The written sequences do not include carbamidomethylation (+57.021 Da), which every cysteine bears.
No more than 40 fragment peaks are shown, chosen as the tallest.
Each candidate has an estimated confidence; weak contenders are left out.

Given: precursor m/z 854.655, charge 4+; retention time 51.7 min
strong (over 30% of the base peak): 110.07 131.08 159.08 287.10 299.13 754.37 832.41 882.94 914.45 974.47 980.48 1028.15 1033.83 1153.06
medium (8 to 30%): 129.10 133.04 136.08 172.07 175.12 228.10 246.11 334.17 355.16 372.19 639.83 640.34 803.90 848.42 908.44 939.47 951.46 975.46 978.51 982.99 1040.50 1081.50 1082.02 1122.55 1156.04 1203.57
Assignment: SASACPTPTHTPQDSLTGVGGDVQEAFAQSSRR [99%]
Mods: only the fixed ones | Chemical formula: C140H223N45O53S | Calculated mass: 3414.5859 Da | Matched intensity: 69% | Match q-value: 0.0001 | Taxon: Mus musculus
Peaks accounted for: 110.07 [imm(H)], 131.08 [a2], 133.04 [imm(C(cam))], 159.08 [b2], 175.12 [y1], 228.10 [b3-H2O], 246.11 [b3], 299.13 [b4-H2O], 639.83 [y11 2+], 754.37 [y14 2+], 803.90 [y15 2+], 832.41 [y16 2+], 848.42 [y24 3+], 882.94 [y17 2+], 914.45 [y26 3+], 939.47 [y18 2+], 974.47 [y19-NH3 2+], 980.48 [y28 3+], 982.99 [y19 2+], 1033.83 [y29 3+], 1040.50 [y20 2+], 1153.06 [y22 2+], 1203.57 [y23 2+]

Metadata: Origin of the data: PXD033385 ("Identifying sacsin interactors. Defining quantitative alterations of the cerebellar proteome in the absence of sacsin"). The study's record names Homo sapiens and Mus musculus. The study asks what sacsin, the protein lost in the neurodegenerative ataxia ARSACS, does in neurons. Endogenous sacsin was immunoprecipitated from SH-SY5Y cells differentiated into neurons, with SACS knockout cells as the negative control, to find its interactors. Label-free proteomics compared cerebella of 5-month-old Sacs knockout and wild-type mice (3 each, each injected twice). Sample details: strain: C57BL/6; material: cerebellum; genotype: wild type; extract: whole tissue lysate (8 M urea); method: Orbitrap Exploris 480. Cleavage enzyme: trypsin. Fragmentation method: HCD.